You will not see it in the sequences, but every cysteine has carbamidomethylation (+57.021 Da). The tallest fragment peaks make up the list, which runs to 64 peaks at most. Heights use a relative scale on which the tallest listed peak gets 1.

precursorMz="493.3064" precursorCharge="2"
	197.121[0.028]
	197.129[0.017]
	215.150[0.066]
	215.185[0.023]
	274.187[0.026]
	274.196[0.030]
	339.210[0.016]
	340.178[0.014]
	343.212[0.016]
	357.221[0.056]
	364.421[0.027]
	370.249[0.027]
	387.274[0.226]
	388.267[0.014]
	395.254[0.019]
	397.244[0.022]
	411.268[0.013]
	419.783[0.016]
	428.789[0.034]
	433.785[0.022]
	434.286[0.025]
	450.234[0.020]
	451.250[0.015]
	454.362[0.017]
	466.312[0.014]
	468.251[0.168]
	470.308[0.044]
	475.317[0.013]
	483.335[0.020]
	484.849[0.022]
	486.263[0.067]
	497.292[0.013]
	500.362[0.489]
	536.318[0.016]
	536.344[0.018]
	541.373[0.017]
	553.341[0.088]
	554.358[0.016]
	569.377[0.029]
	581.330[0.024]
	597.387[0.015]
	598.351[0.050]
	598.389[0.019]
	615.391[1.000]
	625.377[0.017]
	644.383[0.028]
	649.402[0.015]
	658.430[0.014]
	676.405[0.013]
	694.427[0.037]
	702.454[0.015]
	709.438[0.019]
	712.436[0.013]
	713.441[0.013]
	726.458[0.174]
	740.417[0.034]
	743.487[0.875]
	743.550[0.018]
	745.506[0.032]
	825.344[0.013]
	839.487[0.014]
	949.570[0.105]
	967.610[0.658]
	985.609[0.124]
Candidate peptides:
1. EIKDILVR (prob. 99%)
PTMs: none | Calculated monoisotopic mass: 984.5968 Da | Error: +1.5 ppm | Cleavages seen: 6 of 7 | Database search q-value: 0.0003 | Neutral mass: 984.598 Da
Ion assignments:
387.27 y_3
500.36 y_4
615.39 y_5
743.49 y_6
428.79 y_7²⁺
486.26 b_4
712.44 b_6
370.25 y_3-NH3
483.34 y_4-NH3
726.46 y_6-NH3
419.78 y_7-H2O²⁺
468.25 b_4-H2O
694.43 b_6-H2O
357.22 int. IKD

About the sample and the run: The sample was obtained from Arabidopsis thaliana. Experimental condition: material: seedlings; time: 10 days; extract: anti-GFP immunoprecipitation. enzyme=trypsin. MS2 spectra: CID, acquired on timsTOF Pro.